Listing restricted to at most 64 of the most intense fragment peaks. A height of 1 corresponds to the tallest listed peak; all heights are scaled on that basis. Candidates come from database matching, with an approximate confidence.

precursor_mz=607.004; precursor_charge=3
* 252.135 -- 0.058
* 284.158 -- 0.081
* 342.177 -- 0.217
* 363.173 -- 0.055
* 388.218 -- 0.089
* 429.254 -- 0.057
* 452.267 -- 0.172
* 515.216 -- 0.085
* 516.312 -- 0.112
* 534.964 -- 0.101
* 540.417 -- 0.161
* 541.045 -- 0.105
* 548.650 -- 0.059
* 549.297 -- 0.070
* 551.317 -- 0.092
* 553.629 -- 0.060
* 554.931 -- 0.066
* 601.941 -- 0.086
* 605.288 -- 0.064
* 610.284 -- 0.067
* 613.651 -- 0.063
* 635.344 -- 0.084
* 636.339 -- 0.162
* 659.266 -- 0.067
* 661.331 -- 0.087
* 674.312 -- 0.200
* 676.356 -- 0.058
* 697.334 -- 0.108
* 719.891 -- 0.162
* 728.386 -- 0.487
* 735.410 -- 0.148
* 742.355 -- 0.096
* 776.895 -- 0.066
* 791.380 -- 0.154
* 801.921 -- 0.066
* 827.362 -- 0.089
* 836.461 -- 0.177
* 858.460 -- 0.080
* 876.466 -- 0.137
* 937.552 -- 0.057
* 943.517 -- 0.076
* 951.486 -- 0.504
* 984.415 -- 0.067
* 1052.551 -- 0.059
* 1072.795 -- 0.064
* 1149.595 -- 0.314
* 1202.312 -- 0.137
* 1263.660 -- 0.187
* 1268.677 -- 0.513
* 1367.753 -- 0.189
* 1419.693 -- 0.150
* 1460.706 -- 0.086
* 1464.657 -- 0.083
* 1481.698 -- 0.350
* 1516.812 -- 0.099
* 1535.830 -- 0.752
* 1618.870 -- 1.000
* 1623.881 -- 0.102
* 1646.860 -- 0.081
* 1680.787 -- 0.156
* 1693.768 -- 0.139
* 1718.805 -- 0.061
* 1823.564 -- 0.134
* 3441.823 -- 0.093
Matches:
#1 SLT(-h2o)PAVPVESKPDKPSGK, probability 45%
#2 S(-h2o)LTPAVPVESKPDKPSGK, probability 45%
The peaks do not settle the modification site.
Neutral mass: 1817.990 Da
Annotation, taking the likeliest candidate:
1618.87,y16
1535.83,y15
1268.68,y12
728.39,y7
1367.75,y13
719.89,y14^2
876.47,b9
516.31,y5
551.32,b6
388.22,y4
284.16,b3
858.46,b9-H2O
943.52,y9
252.14,int(T(-h2o)PA)

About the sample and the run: The sample was obtained from Homo sapiens. Sample conditions: material: esophageal biopsy. The digesting enzyme was trypsin. Instrument of acquisition: timsTOF Pro 2.